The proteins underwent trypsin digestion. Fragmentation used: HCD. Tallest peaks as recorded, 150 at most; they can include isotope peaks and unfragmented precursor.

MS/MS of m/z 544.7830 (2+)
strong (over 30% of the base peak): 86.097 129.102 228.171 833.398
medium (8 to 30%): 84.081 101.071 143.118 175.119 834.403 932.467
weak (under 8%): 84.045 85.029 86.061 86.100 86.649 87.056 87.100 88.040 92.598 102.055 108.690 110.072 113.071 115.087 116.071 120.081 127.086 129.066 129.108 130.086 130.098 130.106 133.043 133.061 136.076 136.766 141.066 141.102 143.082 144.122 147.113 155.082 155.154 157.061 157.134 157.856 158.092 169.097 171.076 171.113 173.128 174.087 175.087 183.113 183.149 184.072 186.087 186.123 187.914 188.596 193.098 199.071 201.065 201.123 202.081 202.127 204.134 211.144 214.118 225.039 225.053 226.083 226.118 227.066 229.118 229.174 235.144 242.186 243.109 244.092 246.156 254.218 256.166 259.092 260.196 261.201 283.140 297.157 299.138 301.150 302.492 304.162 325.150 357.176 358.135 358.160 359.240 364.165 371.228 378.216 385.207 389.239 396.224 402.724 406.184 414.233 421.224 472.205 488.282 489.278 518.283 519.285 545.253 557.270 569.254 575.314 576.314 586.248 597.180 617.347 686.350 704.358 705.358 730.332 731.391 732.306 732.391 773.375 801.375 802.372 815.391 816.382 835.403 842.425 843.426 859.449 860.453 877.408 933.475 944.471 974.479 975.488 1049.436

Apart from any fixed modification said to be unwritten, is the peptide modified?
Yes (carbamidomethylation on the N-terminus).

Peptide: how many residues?
Peptide length = 9 residues.

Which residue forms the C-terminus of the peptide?
R, arginine.

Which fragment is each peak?
175.12: y1, 246.16: y2, 359.24: y3, 488.28: y4, 575.31: y5, 704.36: y6, 833.40: y7, 932.47: y8, 256.17: b2, 385.21: b3, 730.33: b6, 158.09: y1-NH3, 686.35: y6-H2O, 815.39: y7-H2O, 129.10: a1, 228.17: a2, 201.12: int VE-CO, 229.12: int VE, 259.09: int EE, 358.16: int VEE, 84.05: imm(E-H2O), 86.10: imm(L/I), 102.06: imm(E), 202.13: int VE-CO 13C, 229.17: a2 13C, 576.31: y5 13C, 705.36: y6 13C, 834.40: y7 13C, 835.40: y7 13C2, 933.48: y8 13C

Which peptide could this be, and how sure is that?
(+57.02)-VVEESELAR (0.90)

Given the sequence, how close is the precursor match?
Referenced to the computed m/z of 544.7828, the error is +0.5 ppm.

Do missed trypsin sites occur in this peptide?
Zero.